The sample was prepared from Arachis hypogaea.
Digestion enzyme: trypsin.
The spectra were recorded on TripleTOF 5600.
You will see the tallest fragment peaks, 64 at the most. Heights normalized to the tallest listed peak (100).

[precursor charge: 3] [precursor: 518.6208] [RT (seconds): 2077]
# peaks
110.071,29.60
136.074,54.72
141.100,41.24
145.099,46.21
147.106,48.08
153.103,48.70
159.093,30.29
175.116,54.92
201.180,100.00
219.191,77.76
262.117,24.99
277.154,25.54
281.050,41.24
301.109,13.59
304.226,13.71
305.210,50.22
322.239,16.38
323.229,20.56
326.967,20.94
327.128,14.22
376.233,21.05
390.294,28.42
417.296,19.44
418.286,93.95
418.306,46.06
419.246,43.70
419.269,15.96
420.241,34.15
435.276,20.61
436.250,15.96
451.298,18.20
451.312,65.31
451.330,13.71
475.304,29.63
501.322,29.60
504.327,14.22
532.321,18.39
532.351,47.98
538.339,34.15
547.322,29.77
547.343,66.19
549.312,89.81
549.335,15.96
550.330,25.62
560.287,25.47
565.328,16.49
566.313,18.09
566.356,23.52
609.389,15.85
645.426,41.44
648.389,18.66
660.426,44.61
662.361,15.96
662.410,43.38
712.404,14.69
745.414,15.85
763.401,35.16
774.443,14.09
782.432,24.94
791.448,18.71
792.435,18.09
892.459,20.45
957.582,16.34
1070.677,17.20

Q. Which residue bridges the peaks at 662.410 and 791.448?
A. Here the gap is 129.038, a match for glutamate (E) with its residue mass of 129.043.

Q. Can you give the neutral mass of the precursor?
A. A neutral mass of 1552.841 Da follows from (m/z − 1.00728) × 3.

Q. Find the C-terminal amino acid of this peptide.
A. The residue is arginine (R).

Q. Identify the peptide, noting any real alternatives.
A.
- [iTRAQ8plex]-LTEDEINFIR: 95%

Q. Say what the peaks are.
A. 175.116 -> y_1; 435.276 -> y_3; 549.312 -> y_4; 648.389 -> b_3; 662.410 -> y_5; 745.414 -> b_4-H2O; 763.401 -> b_4; 791.448 -> y_6; 892.459 -> b_5